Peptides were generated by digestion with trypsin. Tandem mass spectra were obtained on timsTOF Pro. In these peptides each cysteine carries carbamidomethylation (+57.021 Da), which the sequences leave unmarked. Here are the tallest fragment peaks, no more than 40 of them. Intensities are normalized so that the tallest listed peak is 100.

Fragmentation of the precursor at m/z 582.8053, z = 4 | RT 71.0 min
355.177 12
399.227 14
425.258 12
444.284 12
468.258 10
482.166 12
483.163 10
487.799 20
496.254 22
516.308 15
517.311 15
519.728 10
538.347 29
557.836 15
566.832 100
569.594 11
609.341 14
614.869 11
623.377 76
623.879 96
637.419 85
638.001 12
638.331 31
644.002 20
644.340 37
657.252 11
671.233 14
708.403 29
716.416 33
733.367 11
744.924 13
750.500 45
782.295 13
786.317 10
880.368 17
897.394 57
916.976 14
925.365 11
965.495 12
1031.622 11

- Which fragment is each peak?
  y3 +LHR = 425.258, y4 +I = 538.347, y5 +V = 637.419, y6 +I = 750.500, y7++ +H = 444.284, y8++ +S = 487.799, y9 +G = 1031.622, y9++ = 516.308, y10++ +T = 566.832, y11++ +I = 623.377, y12++ +W = 716.416, y13++ +G = 744.924, y16++ +DDN = 916.976, y17++ +P = 965.495, y17+++ = 644.002, b4 = 399.227, b9 = 897.394, y10-H2O++ = 557.836, y11-NH3++ = 614.869, b9-NH3 = 880.368, y11++ iso1 = 623.879, y17+++ iso1 = 644.340

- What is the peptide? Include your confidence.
  ILGDPDDNGWITGSHIVILHR, 99%

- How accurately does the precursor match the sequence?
  Calc. m/z 582.8078, error -4.3 ppm.